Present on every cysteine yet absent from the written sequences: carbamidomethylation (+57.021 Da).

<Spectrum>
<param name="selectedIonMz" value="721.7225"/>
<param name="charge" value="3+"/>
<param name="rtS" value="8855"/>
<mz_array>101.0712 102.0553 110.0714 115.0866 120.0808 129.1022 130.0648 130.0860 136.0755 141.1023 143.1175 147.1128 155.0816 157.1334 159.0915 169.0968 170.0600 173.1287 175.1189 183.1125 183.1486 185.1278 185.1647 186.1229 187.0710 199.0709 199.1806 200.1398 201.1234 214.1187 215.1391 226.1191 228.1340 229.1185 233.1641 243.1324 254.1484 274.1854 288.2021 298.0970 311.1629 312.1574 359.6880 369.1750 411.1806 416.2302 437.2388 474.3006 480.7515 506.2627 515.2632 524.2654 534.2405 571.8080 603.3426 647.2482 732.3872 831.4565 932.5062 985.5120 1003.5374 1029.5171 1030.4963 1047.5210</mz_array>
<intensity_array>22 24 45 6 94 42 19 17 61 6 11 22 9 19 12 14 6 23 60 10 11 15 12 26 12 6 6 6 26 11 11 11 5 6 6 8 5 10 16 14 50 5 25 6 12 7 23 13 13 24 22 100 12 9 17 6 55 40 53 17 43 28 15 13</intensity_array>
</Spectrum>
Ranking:
  HCLLPPLESLATVEETVVR (confidence 99%)
Mods: only the fixed ones; Molecular formula: C95H159N25O30S; Calculated mass: 2162.1405 Da; Matched intensity: 60%; Protein: Serine/threonine-protein phosphatase 2A 65 kDa regulatory subunit A alpha isoform (PPP2R1A, P30153); Protein positions: 87-105; Organism: Homo sapiens
What each peak is: imm E (102.06), imm H (110.07), internal LA-CO (157.13), internal SL-CO (173.13), y1 (175.12), internal SL-H2O (183.11), internal LA (185.13), internal SL (201.12), internal LE-CO (215.14), internal VE (229.12), internal LE (243.13), y2 (274.19), b2 (298.10), b5²⁺ (311.16), b6²⁺ (359.69), b3 (411.18), b7²⁺ (416.23), internal PPLE (437.24), y4 (474.30), b8²⁺ (480.75), b4-H2O (506.26), b9-H2O²⁺ (515.26), b4 (524.27), b10-H2O²⁺ (571.81), y5 (603.34), y6 (732.39), b7 (831.46), y8 (932.51), y9 (1003.54), b9-H2O (1029.52), b9 (1047.52)

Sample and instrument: Taxon: Homo sapiens. Conditions of this sample: strain: primary erythroid progenitor (CFU-E) cells; material: whole cell lysate; clinical group: healthy donor; treatment: unstimulated, growth factor deprived; method: label-free LC-MS/MS, Q Exactive. Fragmented using HCD.